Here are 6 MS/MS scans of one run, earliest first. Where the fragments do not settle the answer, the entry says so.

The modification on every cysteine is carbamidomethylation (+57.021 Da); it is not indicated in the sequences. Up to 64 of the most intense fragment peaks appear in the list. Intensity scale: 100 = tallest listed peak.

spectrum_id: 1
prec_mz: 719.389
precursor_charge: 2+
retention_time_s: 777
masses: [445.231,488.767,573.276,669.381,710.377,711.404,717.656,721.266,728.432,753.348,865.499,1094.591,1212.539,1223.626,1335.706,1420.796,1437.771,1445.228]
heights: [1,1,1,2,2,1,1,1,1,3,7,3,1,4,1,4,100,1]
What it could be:
* TIETQHNNIIVR [0.90]
Intensity explained: 89%
What each peak is: p (1437.771); y7 (865.499); y10 (1223.626); y9 (1094.591); p-H2O 2+ (710.377); y6 (728.432); b5 (573.276); b4 (445.231); y8-NH3 2+ (488.767); y6-NH3 (711.404)

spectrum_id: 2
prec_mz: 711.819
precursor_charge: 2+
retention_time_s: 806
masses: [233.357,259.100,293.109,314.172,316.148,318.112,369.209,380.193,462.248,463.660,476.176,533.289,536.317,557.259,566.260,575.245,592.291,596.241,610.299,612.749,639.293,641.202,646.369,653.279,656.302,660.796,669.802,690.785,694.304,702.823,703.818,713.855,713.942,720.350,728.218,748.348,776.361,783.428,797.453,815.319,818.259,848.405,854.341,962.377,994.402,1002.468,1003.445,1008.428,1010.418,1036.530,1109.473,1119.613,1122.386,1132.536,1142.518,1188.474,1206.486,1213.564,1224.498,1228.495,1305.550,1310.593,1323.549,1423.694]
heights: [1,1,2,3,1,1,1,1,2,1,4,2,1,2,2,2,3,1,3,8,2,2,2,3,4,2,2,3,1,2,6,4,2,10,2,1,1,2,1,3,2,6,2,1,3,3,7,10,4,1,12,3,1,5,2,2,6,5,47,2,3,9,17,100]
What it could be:
* VVDTCQEEDSLK [0.99]
Intensity explained: 39%
What each peak is: y10 (1224.498); y11 (1323.549); y9 (1109.473); y6 (720.350); y8 (1008.428); y10 2+ (612.749); y10-H2O (1206.486); y7 (848.405); int. VDTC (476.176); b3 (314.172); y11-H2O 2+ (653.279); b7-NH3 (815.319); y11-H2O (1305.550); b5 (575.245); y4 (462.248); p-H2O 2+ (702.823); int. VDT (316.148)

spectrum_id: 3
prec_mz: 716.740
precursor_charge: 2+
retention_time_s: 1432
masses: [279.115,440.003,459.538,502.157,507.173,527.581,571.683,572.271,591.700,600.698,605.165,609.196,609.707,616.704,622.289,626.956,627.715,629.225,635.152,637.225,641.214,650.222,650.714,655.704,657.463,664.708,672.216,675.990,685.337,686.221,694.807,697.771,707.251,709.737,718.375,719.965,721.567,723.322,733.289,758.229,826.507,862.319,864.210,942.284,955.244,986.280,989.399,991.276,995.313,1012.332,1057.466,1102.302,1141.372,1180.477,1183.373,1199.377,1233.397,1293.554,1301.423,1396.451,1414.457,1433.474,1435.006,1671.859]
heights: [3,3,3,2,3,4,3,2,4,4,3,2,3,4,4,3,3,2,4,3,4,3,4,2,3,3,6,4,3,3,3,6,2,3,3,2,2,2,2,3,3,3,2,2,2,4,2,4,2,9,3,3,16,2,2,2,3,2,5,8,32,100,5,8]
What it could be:
* AEIEQCLDEGTD with an iron(III) ion in place of three protons (+52.911 Da); the site is not settled [0.40]
What each peak is: b9 (1141.372); b8 (1012.332); y9-NH3 (1102.302); b8-NH3 (995.313)

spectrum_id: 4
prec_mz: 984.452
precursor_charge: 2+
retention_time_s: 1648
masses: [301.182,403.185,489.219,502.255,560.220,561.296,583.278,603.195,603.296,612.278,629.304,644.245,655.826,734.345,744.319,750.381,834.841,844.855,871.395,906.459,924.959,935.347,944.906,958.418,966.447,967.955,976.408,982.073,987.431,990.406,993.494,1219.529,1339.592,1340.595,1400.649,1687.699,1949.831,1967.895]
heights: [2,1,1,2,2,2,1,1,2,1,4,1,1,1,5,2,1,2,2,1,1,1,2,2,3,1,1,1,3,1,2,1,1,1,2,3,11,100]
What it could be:
* LNTNWDGSSSGVFTNSPGK [0.90]
Intensity explained: 71%
What each peak is: p (1967.895); b6 (744.319); b5 (629.304); y10 (993.494); y6 (603.296); y3 (301.182); y5 (502.255); y7 (750.381); y14 13C (1340.595); b5-NH3 (612.278); y14 (1339.592); y9 (906.459)

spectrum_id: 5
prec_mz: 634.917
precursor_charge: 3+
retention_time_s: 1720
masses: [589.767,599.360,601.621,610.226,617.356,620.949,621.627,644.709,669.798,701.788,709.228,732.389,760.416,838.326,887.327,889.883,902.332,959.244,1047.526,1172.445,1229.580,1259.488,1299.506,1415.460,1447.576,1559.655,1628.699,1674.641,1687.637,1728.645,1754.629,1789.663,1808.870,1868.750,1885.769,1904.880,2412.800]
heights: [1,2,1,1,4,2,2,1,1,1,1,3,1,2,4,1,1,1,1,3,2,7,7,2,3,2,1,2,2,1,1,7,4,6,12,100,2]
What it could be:
* LDDNFAGEAGQDETLVR + an iron(III) ion in place of three protons (+52.911 Da) (site open) [0.40]
What each peak is: y16 (1789.663); y5 (617.356); y6 (732.389); b13 (1415.460); y15 (1674.641); y5-H2O (599.360); y14 (1559.655); b16 (1728.645)

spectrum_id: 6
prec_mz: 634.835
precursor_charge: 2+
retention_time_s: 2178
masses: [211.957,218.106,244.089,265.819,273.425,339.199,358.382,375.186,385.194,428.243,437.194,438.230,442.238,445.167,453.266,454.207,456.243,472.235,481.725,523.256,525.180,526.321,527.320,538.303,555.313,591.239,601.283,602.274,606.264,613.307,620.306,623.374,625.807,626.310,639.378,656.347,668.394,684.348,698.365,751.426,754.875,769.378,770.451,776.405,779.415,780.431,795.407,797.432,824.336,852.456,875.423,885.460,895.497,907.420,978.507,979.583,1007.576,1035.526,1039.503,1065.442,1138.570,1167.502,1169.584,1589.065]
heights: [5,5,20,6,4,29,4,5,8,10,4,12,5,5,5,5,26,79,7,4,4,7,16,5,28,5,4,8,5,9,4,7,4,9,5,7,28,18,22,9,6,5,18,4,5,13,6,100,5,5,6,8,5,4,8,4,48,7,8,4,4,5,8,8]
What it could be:
* IVAGDVLEPLQD [0.99]
Intensity explained: 56%
What each peak is: b8 (797.432); y4 (472.235); b10 (1007.576); int. PLQ (339.199); b6 (555.313); b7 (668.394); b5 (456.243); y2-H2O (244.089); a6 (527.320); b5-H2O (438.230); y10-NH3 (1039.503); int. LEPL (453.266); y3 (375.186); b8-H2O (779.415); y5 (601.283); a10 (979.583); y11-NH3 (1138.570)

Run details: Material from Periconia digitata was analysed. Proteomic data were generated to support genome annotation of the fungus Periconia digitata, grown in several liquid media. Mycelium proteins were extracted sequentially with different buffers and analysed by LC-MS/MS. Sample conditions: strain: Y3 (CNCM I-4278); material: mycelium. Proteolytic enzyme: trypsin. The spectra were recorded on timsTOF Pro.